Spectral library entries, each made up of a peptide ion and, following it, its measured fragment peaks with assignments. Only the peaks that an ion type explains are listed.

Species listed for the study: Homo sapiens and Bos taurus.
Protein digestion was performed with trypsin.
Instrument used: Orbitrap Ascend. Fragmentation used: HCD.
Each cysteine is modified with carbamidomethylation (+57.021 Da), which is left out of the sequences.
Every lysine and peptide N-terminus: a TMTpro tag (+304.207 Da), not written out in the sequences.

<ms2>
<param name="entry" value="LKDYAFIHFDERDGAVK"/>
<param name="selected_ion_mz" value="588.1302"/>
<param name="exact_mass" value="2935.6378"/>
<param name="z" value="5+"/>
<mz>305.211 418.294 451.316 483.311 493.257 532.982 539.813 564.849 597.328 600.356 620.342 670.852 673.901 678.452 730.446 739.383 1322.689</mz>
<intensity>16 10 34 43 52 22 34 21 27 70 13 89 100 11 42 81 15</intensity>
<assignment>"cleaved tag" "b1" "y1" "b3++" "y10+++" "b8+++" "y7++" "b4++" "y8++" "b5++" "b10+++" "y9++" "b6++" "y4" "b7++" "y10++" "y9-H2O"</assignment>
</ms2>
Confidence: 0.99

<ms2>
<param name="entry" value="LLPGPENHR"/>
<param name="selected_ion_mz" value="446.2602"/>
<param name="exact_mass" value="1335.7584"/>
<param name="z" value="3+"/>
<mz>158.091 175.117 305.212 312.176 326.658 355.172 390.301 403.693 418.294 426.221 531.378 555.268 652.309 685.452 709.327 806.383</mz>
<intensity>7 33 28 7 31 10 18 40 100 11 70 13 31 11 52 33</intensity>
<assignment>"y1-NH3" "y1" "cleaved tag" "y2" "y5++" "y6++" "a1" "y7++" "b1" "y3" "b2" "y4" "y5" "b4" "y6" "y7"</assignment>
</ms2>
Confidence: 0.90

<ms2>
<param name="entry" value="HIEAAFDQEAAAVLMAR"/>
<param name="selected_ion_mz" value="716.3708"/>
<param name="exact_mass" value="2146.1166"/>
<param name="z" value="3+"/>
<mz>342.697 378.215 413.736 442.266 490.266 544.775 660.383 673.341 684.390 731.416 802.457 826.459 931.521</mz>
<intensity>41 100 67 45 21 34 33 34 20 48 54 36 34</intensity>
<assignment>"b3++" "b4++" "b5++" "b1" "y4" "b7++" "y6" "b9++" "b3" "y7" "y8" "b5" "y9"</assignment>
</ms2>
Confidence: 0.99

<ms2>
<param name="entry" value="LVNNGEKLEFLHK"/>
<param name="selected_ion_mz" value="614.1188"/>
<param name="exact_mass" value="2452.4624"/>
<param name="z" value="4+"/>
<mz>294.691 305.212 390.295 418.295 451.312 517.360 588.372 609.608 609.861 610.117 668.390 682.411 761.970 803.473 848.530 877.007 933.555 1072.632</mz>
<intensity>90 36 18 35 100 25 97 43 48 37 32 60 20 70 23 64 50 62</intensity>
<assignment>"y2++" "cleaved tag" "a1" "b1" "y1" "b2" "y2" "precursor-H2O++++" "precursor-NH3++++" "precursor-NH3++++ 13C" "b12+++" "b7++" "y7++" "b9++" "y4" "b10++" "b11++" "y6-H2O"</assignment>
</ms2>
Confidence: 0.99